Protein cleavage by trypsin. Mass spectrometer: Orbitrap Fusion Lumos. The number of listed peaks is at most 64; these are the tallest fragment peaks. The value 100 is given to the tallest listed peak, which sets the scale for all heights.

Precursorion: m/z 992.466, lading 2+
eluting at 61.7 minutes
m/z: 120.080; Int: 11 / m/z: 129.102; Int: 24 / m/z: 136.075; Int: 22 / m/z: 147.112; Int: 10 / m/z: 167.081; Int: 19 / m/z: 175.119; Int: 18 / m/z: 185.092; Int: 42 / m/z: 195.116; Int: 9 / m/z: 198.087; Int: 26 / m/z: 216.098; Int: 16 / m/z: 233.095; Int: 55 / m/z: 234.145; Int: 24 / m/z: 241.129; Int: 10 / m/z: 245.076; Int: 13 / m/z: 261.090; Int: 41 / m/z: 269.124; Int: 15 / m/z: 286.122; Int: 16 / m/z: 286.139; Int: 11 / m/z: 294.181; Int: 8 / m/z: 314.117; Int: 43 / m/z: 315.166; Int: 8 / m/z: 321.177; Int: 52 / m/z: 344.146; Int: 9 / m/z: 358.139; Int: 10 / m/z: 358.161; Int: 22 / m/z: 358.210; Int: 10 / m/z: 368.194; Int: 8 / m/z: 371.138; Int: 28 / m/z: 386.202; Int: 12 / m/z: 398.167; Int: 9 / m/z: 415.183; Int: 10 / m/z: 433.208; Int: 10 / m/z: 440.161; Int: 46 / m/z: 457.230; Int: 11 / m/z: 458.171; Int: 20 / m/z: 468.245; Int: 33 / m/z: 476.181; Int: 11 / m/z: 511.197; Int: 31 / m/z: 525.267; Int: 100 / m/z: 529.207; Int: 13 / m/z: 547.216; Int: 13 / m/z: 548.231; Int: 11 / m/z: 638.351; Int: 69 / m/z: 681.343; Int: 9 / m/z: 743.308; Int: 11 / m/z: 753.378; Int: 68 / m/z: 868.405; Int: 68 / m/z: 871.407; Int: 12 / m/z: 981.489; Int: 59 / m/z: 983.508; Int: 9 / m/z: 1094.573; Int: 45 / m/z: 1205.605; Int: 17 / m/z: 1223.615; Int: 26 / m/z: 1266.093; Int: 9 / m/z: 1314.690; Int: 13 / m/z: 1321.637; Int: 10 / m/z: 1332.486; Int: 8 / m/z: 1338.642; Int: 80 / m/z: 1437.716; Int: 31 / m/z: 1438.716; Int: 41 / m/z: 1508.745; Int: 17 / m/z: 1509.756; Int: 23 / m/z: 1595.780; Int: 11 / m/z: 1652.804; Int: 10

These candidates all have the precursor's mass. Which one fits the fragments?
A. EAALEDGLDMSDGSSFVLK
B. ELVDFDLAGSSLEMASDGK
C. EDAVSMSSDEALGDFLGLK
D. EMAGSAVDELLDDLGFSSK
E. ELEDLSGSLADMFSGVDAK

The answer is EMAGSAVDELLDDLGFSSK, option D.

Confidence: high
Peak labels: 147.112: y_1; 234.145: y_2; 321.177: y_3; 468.245: y_4; 525.267: y_5; 638.351: y_6; 753.378: y_7; 868.405: y_8; 981.489: y_9; 1094.573: y_10; 1223.615: y_11; 1338.642: y_12; 1437.716: y_13; 1508.745: y_14; 1595.780: y_15; 1652.804: y_16; 261.090: b_2; 476.181: b_5; 547.216: b_6; 129.102: y_1-H2O; 1205.605: y_11-H2O; 314.117: b_3-H2O; 371.138: b_4-H2O; 458.171: b_5-H2O; 529.207: b_6-H2O; 743.308: b_8-H2O; 233.095: a_2; 198.087: internal AGS-H2O; 216.098: internal AGS; 245.076: internal DE; 286.139: internal AVD; 315.166: internal GSAV; 344.146: internal VDE; 358.161: internal DEL; 415.183: internal AVDE; 433.208: internal DLGF; 457.230: internal VDEL; 120.080: immonium F; 1438.716: y_13 13C; 1509.756: y_14 13C